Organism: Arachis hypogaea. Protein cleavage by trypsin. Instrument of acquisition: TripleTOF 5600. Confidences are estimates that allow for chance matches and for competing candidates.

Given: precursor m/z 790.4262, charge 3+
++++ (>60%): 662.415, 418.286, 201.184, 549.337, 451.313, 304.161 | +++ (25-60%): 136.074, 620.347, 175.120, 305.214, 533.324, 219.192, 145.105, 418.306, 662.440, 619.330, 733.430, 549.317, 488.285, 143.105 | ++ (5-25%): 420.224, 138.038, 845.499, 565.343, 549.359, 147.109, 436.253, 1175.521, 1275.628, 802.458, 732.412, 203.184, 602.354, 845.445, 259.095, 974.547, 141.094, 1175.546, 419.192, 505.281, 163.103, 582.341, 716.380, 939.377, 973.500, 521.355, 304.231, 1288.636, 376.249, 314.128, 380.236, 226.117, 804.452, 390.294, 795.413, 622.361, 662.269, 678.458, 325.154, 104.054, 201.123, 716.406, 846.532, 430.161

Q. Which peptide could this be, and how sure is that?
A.
* (itraq8)-LMLPPPQISDQELDEIAR	99%

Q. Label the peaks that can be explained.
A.
104.05 → imm(M)
175.12 → y1
305.21 → intact tag
390.29 → a1
488.29 → y4
549.34 → b2
662.42 → b3
716.41 → y6
845.45 → y7
973.50 → y8
1175.55 → y10
1288.64 → y11

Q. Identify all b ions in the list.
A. b2 and b3.

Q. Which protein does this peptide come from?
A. Cell division cycle 5-like protein (Ahy_A02g007677, A0A445EDG4), residues 295 to 312 (not unique: other genes encoding it, 2).

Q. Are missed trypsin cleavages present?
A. None.

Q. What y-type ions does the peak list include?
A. y1, y4, y6, y7, y8, y10 and y11.